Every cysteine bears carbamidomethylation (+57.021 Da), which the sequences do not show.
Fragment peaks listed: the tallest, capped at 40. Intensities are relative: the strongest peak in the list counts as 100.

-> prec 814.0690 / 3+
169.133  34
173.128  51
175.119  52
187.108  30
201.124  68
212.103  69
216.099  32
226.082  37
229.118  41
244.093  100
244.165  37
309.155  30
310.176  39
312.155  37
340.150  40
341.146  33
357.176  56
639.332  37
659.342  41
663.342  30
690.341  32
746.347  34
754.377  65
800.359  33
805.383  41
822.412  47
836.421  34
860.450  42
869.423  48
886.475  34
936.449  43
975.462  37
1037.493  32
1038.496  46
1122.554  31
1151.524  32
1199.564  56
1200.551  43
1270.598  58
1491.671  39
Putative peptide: QLGATGPPGGIPNENTNYENLQR
Confidence: strong
Mods: none
Elemental formula: C103H162N32O37
Calculated mass: 2439.1779 Da
Error: +3.0 ppm
Share of listed intensity explained: 34%
Backbone bonds with an ion: 8 of 22
From protein: Golgin subfamily A conserved domain-containing protein (golg-2, Q19989)
Position in protein: 272-294
Neutral mass: 2439.185 Da
Peak annotations: 175.119 (y1); 212.103 (int PGG); 309.155 (int GPPG); 341.146 (int PNE); 357.176 (int ENL); 659.342 (y5); 746.347 (y12++); 805.383 (y6-NH3); 822.412 (y6); 836.421 (b10); 936.449 (y7); 1037.493 (y8); 1151.524 (y9); 1491.671 (y12)

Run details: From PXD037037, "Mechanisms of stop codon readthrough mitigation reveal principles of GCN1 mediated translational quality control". Organisms in this study: Caenorhabditis elegans and Homo sapiens. Enzymatic digestion was performed using trypsin. Instrument: Q Exactive HF; fragmentation: HCD.